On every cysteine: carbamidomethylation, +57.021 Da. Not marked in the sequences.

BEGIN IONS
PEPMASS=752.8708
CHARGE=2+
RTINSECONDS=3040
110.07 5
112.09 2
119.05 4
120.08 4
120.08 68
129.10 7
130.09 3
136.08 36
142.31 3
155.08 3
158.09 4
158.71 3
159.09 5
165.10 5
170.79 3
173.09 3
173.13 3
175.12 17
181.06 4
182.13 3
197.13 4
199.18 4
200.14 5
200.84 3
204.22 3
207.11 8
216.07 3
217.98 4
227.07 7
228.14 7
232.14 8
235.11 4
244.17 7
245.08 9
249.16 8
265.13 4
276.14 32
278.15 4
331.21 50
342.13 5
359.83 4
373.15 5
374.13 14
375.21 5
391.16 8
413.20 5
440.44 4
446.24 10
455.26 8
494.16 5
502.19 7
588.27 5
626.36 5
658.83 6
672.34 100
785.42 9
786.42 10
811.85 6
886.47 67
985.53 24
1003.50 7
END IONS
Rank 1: EDFQVTLPEDVGR
Match probability: 99%
PTMs: none | Formula: C65H101N17O24 | Calculated monoisotopic mass: 1503.7205 Da | Share of listed intensity explained: 68% | Taxon: Homo sapiens | Neutral mass: 1503.727 Da | Order not fixed by the main ion series: E1-D2, F3-Q4, P8-E9
Marked peaks:
* 672.34 = y(6)
* 120.08 = imm. F
* 886.47 = y(8)
* 331.21 = y(3)
* 276.14 = internal FQ
* 985.53 = y(9)
* 175.12 = y(1)
* 374.13 = b(3)-H2O
* 446.24 = y(4)
* 245.08 = b(2)
* 785.42 = y(7)
* 232.14 = y(2)
* 391.16 = internal DFQ
* 502.19 = b(4)-H2O
* 228.14 = internal QV
* 227.07 = b(2)-H2O
* 342.13 = internal PED
* 200.14 = internal QV-CO
* 375.21 = internal FQV
* 158.09 = y(1)-NH3
* 112.09 = imm. R-NH3

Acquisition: The sample was sourced from Homo sapiens. The fragmentation method was HCD.